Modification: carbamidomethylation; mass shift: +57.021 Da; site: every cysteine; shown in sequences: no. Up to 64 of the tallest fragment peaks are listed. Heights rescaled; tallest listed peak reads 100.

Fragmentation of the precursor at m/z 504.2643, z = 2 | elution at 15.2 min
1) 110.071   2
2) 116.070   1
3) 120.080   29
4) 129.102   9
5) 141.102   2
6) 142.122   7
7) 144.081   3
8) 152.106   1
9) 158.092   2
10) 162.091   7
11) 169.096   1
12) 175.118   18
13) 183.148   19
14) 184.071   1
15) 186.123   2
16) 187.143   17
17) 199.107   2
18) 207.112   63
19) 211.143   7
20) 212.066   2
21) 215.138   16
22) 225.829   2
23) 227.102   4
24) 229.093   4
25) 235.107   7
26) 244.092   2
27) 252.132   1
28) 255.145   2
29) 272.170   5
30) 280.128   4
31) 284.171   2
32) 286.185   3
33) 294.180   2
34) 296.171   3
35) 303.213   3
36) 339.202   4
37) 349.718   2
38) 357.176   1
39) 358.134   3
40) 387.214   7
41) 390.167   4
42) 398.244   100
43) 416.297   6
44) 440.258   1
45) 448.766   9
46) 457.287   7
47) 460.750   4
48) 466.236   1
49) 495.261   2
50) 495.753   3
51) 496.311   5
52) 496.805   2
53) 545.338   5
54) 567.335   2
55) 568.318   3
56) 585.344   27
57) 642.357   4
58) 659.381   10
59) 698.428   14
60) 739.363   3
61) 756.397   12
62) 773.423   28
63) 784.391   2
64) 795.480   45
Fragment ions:
mz,ion
207.112,a2
120.080,immonium F
773.423,y6
175.118,y1
756.397,y6-NH3
659.381,y5
235.107,b2
387.214,y6(2+)
416.297,y3
545.338,y4
642.357,y5-NH3
460.750,y7(2+)
495.753,precursor-NH3(2+)
358.134,NNE internal
286.185,y2-NH3
303.213,y2
158.092,y1-NH3
495.261,precursor-H2O(2+)
357.176,NEL internal
Best match: SFNNELKR
Estimated probability: 99%
PTMs: none; Formula: C43H70N14O14; Matched intensity: 36%; Backbone bonds with an ion: 7 of 7; Protein: SWI/SNF-related matrix-associated actin-dependent regulator of chromatin subfamily E member 1 (SMARCE1, Q969G3); Cleavage: one end was not made by the enzyme; Stretches of unproven order: none

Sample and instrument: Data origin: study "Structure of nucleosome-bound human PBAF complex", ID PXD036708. Organism(s): Homo sapiens. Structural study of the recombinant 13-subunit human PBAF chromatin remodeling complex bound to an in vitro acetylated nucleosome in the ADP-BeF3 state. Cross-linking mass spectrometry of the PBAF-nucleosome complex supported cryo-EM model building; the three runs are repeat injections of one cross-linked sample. Sample details: strain: Expi293F; material: purified recombinant PBAF complex bound to acetylated nucleosome; treatment: DSS cross-linking with ADP-BeF3. Proteins were cut into peptides with trypsin. Run on Q Exactive, fragmented with HCD.